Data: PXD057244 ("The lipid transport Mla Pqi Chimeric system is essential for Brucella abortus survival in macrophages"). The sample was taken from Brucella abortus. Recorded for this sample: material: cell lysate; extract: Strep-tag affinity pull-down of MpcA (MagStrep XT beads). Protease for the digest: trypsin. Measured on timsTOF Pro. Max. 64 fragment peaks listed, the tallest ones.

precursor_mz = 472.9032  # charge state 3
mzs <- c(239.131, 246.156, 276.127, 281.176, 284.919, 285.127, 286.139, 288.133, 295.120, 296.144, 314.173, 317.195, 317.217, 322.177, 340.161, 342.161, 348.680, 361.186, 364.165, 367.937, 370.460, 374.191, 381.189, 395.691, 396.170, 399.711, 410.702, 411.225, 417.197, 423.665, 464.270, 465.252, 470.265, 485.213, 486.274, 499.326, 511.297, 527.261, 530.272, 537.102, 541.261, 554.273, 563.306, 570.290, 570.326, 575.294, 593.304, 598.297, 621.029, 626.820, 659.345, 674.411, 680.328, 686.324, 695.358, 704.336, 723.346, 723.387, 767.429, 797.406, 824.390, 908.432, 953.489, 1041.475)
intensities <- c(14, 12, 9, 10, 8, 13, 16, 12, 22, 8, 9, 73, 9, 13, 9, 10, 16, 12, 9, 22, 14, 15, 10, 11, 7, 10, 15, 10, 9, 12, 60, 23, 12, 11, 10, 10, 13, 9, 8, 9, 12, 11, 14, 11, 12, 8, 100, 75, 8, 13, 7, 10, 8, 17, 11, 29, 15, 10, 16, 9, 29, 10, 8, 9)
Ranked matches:
1. ALHFEPEEFAAR [0.99]
PTMs: none
Elemental formula: C65H93N17O19
Precursor error: +3.1 ppm
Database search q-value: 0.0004
Protein: Peptidase, M24 family (BruAb1_1520, Q57BY6)
Protein positions: 2-13
Taxon: Brucella abortus
Neutral mass: 1415.688 Da
Interpreted peaks:
y2: 246.156
y3: 317.195
y4: 464.270
y5: 593.304
b5: 598.297
b6: 695.358
b7: 824.390
y5-18: 575.294
y6-18: 704.336
int. LHFE: 527.261